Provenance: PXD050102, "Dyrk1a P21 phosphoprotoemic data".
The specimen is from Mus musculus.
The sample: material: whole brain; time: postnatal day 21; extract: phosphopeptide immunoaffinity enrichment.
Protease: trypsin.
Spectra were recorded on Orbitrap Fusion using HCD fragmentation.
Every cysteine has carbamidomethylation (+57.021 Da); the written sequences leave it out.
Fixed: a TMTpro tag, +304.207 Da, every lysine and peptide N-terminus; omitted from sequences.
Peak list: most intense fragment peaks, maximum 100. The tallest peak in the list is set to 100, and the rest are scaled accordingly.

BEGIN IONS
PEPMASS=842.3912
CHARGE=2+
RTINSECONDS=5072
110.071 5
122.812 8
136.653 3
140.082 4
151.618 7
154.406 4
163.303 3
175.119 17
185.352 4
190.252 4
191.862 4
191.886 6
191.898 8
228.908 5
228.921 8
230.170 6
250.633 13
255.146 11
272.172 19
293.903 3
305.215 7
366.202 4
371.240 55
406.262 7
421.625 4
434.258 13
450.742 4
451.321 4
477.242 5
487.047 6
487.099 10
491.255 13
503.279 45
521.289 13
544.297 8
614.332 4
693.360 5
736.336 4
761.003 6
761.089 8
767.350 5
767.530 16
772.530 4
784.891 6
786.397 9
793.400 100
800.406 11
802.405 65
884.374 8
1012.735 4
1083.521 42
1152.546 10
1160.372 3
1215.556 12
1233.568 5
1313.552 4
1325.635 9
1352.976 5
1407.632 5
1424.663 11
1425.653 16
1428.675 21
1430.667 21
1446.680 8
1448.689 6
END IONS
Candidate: ES[+79.9663]PGEWGADVPR (prob. 0.99)
Mods: phosphorylation on S2
Formula: C64[13C]7H108N17[15N]2O26P
Precursor error: +3.1 ppm
Bond coverage: 7 of 11
Protein's organism: Mus musculus
Precursor neutral mass: 1682.768 Da
Stretches of unproven order: P3-E5, G7-D9
Fragment ions: y1 (175.119), y2 (272.172), y3 (371.240), y6 (614.332), y7 (800.406), y10 (1083.521), b1 (434.258), b5 (884.374), y2-NH3 (255.146), y11-H3PO4 (1152.546), b2-H3PO4 (503.279), b5-H3PO4 (786.397), b9-H3PO4 (1215.556), a1 (406.262), parent-H3PO4++ (793.400), cleaved tag (305.215)